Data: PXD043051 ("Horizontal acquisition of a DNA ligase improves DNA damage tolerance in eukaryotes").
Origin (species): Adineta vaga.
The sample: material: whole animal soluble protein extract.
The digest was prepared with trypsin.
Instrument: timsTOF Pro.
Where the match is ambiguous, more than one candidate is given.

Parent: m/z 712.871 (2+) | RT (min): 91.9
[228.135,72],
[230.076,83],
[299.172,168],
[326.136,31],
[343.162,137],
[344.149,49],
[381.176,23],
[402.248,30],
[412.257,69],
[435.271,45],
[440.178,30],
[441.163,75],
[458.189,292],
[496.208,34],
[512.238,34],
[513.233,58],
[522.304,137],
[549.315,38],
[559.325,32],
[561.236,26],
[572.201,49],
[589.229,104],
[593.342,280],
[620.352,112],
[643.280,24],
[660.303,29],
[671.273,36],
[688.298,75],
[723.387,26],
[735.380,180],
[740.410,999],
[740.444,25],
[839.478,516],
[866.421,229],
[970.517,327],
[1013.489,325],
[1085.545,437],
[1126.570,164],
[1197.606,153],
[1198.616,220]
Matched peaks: 402.25 -> y3 +LNR | 549.32 -> y4 +F | 620.35 -> y5 +A | 735.38 -> y6 +D | 866.42 -> y7 +M | 1013.49 -> y8 +F | 1126.57 -> y9 +L | 1197.61 -> y10 +A | 228.14 -> b2 +NL | 299.17 -> b3 +A | 412.26 -> b4 +L | 559.33 -> b5 +F | 1198.62 -> y10 M+1
Proposed sequence: NLALFMDAFLNR, probability 99%
Mods: none
Monoisotopic mass: 1423.7282 Da
Bond coverage: 8 of 11
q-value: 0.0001
Neutral mass: 1423.727 Da
Order not fixed by the main ion series: N1-L2, L10-R12